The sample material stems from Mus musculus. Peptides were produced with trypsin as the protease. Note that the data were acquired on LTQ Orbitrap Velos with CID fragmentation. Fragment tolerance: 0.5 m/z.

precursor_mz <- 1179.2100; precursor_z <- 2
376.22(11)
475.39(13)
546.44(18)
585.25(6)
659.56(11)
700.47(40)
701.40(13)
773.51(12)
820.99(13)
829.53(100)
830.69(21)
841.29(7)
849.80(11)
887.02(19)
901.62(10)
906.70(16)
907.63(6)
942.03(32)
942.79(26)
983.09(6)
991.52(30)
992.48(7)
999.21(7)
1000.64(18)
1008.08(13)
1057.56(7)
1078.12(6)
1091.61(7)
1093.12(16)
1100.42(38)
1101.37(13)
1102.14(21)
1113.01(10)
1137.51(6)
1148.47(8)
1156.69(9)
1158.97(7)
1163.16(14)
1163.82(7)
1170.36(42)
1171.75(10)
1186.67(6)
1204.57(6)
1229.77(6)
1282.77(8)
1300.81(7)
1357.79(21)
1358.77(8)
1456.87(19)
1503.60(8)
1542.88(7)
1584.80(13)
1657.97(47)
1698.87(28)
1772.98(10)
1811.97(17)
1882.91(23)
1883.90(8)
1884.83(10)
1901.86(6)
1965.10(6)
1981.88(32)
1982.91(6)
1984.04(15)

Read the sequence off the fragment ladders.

The uncharged mass of the precursor at m/z 1179.2100 (2+) is 2356.405 Da.

From a start of water plus a proton (19.018), the y ions read from the C-terminal end:
y1 376.22: +357.20 = K(+229.16)
y2 475.39: +99.17 = V
y3 546.44: +71.05 = A
y4 659.56: +113.12 = L/I
y5 773.51: +113.95 = N
y6 901.62: +128.11 = Q
y7 1000.64: +99.02 = V
y? 1186.67: +186.03 = possibly W, or A + D, or E + G, or S + V (order not shown)
y? 1300.81: +114.14 = N
y? 1657.97: +357.16 = K(+229.16)
y? 1772.98: +115.01 = D
y? 1901.86: +128.88 = E
Whole peptide (MH+) minus the last y ion: 455.55 = possibly E + P, or L/I + L/I, after taking off the terminal +229.16 (order not shown)

From the N-terminus, the b series, with one proton (1.007) as its origin:
b? 585.25: +584.24 = a gap of unknown composition
b? 700.47: +115.22 = D
b? 1057.56: +357.09 = K(+229.16)
b? 1171.75: +114.19 = N
b? 1357.79: +186.04 = possibly W, or A + D, or E + G, or S + V (order not shown)
b? 1456.87: +99.08 = V
b? 1584.80: +127.93 = Q
b? 1698.87: +114.07 = N
b? 1811.97: +113.10 = L/I
b? 1882.91: +70.94 = A
b? 1981.88: +98.97 = V
Subtracting water and the last b ion from MH+: 357.52 = K(+229.16)

Reading, N- to C-terminus: [455.55 Da]EDK[TMT6plex]N[186.04 Da]VQNLAVK[TMT6plex] (unresolved stretches are given as masses). Mass does not tell L from I, so L stands for either.

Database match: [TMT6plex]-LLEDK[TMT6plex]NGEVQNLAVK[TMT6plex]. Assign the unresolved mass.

455.55 = [TMT6plex]-LL (calculated 455.331)
186.04 = GE (calculated 186.064)
Calculated mass 2356.393 Da; observed 2356.405 Da.

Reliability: high
Marked peaks: y(1) at 376.22 | y(2) at 475.39 | y(3) at 546.44 | b(3) at 585.25 | y(4) at 659.56 | b(4) at 700.47 | b(4) M+1 at 701.40 | y(5) at 773.51 | y(11)²⁺ at 829.53 | y(12)²⁺ at 887.02 | y(6) at 901.62 | b(12)²⁺ at 906.70 | b(13)²⁺ at 942.03 | b(14)²⁺ at 991.52 | y(14)-H2O²⁺ at 999.21 | y(7) at 1000.64 | y(14)²⁺ at 1008.08 | b(5) at 1057.56 | p-H2O²⁺ at 1170.36 | b(6) at 1171.75 | y(9) at 1186.67 | y(10)-H2O at 1282.77 | y(10) at 1300.81 | b(8) at 1357.79 | b(8) M+1 at 1358.77 | b(9) at 1456.87 | b(10) at 1584.80 | y(11) at 1657.97 | b(11) at 1698.87 | y(12) at 1772.98 | b(12) at 1811.97 | b(13) at 1882.91 | b(13) M+1 at 1883.90 | y(13) at 1901.86 | b(14)-NH3 at 1965.10 | b(14) at 1981.88 | b(14) M+1 at 1982.91